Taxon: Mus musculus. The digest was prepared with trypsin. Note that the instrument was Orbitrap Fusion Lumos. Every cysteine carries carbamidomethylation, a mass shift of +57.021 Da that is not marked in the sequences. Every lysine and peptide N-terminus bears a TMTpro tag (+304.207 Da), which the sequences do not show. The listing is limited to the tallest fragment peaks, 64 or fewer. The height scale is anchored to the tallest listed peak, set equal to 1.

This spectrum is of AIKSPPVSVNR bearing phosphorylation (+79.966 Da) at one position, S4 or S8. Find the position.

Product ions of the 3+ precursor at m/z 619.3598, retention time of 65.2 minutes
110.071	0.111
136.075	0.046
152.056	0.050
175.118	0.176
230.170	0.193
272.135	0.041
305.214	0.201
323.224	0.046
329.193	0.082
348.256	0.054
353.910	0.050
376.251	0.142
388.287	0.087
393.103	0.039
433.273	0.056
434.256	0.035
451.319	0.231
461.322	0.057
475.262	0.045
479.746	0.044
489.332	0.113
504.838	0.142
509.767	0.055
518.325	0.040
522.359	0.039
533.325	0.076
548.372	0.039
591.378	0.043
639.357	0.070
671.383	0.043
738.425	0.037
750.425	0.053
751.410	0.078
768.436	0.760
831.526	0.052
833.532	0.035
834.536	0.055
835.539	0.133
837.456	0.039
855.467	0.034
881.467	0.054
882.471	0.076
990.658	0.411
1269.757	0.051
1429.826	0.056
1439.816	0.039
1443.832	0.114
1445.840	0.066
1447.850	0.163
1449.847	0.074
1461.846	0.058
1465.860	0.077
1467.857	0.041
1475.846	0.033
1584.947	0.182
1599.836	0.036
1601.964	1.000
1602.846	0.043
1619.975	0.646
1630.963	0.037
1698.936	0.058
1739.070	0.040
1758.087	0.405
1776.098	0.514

Localized to S4: AIKS[+79.9663]PPVSVNR. For y4 at 475.262, y6 at 671.383 and y7 at 768.436, S4 gives a match and placement on S8 gives none.

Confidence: 99%
Assignments: 175.118 is y1 | 475.262 is y4 | 671.383 is y6 | 768.436 is y7 | 376.251 is b1 | 489.332 is b2 | 461.322 is b3++ | 272.135 is y2-NH3 | 750.425 is y7-H2O | 751.410 is y7-NH3 | 837.456 is y8-H3PO4 | 1269.757 is y9-H3PO4 | 990.658 is b4-H3PO4 | 348.256 is a1 | 305.214 is whole tag